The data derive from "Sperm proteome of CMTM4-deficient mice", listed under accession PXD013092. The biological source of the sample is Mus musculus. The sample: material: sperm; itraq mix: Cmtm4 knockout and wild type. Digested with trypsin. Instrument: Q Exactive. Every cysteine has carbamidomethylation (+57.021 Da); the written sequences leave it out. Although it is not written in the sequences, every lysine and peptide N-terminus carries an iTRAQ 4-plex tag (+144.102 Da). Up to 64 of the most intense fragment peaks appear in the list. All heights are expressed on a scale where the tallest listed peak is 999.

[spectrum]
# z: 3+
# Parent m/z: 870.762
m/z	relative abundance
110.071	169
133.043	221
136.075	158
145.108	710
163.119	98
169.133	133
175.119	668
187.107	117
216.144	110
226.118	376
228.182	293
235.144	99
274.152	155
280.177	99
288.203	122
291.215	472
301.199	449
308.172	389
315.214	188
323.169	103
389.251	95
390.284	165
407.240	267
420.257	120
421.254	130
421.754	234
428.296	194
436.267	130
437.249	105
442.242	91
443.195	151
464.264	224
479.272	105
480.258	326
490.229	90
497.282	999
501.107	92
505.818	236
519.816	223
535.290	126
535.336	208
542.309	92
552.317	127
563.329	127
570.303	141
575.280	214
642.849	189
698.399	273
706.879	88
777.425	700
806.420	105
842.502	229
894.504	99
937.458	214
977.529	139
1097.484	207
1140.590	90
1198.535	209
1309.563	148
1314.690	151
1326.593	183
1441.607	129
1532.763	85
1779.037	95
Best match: YVYKPVMDQTCCPQYTIR
Confidence: confident, 99%
Elemental formula: C110[13C]6H180N28[15N]2O32S3
Theoretical neutral mass: 2609.2684 Da
Bonds covered: 14 of 17
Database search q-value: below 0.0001
Protein match: Arginyl-tRNA--protein transferase 1 (Ate1, Q9Z2A5)
Organism: Mus musculus
Neutral mass: 2609.264 Da
Fragment matches:
y1	175.119
y2	288.203
y3	389.251
y4	552.317
y6	777.425
y7	937.458
y8	1097.484
y9	1198.535
y10	1326.593
b1	308.172
b2	407.240
b3	570.303
b4	842.502
b4^2	421.754
b6^2	519.816
b8^2	642.849
b9^2	706.879
y4-NH3	535.290
y10-NH3	1309.563
a1	280.177
a3	542.309
internal PVMD	443.195
internal PQYT	490.229
internal VYK	535.336
C(cam) immonium	133.043
Y immonium	136.075
whole tag	145.108